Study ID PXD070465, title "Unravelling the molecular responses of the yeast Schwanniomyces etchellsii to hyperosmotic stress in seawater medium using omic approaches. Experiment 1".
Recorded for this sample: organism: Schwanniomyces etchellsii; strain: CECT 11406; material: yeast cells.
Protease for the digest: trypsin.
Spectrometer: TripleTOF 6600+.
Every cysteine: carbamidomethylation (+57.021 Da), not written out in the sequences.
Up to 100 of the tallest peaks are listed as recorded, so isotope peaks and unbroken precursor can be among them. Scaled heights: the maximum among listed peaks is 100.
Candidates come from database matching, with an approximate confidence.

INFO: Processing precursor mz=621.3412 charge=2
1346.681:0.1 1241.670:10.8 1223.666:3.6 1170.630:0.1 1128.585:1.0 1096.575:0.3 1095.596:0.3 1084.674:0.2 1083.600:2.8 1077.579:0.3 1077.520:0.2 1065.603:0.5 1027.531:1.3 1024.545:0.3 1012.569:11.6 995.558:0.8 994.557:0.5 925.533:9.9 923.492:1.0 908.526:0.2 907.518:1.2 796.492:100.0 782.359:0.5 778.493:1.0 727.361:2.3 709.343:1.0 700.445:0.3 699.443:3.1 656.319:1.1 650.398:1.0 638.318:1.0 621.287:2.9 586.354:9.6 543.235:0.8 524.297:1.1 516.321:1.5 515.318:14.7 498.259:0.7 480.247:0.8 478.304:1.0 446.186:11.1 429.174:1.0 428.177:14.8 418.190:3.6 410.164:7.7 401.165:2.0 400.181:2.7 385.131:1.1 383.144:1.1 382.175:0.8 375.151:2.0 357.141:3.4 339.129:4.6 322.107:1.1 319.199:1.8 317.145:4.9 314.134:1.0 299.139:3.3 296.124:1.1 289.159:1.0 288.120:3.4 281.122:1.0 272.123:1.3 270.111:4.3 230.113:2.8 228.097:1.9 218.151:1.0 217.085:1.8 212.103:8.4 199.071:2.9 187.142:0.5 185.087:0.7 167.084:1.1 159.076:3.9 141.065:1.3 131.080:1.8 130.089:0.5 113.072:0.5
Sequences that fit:
1. ASASEPIAPVTAK - very strong
Mods: none; Precursor mass error: +1.2 ppm; Explained intensity: 82%; Measured neutral mass: 1240.668 Da
Annotated peaks:
ion	m/z
y2	218.151
y3	319.199
y5	515.318
y6	586.354
y7	699.443
y8	796.492
y9	925.533
y10	1012.569
y11	1083.600
y12	1170.630
b2	159.076
b3	230.113
b4	317.145
b5	446.186
b6	543.235
b7	656.319
b8	727.361
b10	923.492
y9-H2O	907.518
y10-H2O	994.557
y11-H2O	1065.603
b2-H2O	141.065
b3-H2O	212.103
b4-H2O	299.139
b5-H2O	428.177
b7-H2O	638.318
b8-H2O	709.343
a2	131.080
a5	418.190
precursor	1241.670
int. ASE-H2O	270.111
int. ASE	288.120
int. SEP-H2O	296.124
int. SEP	314.134
int. SASE	375.151
int. PIAPV	478.304
y5 isotope	516.321
y7 isotope	700.445
y9-H2O isotope	908.526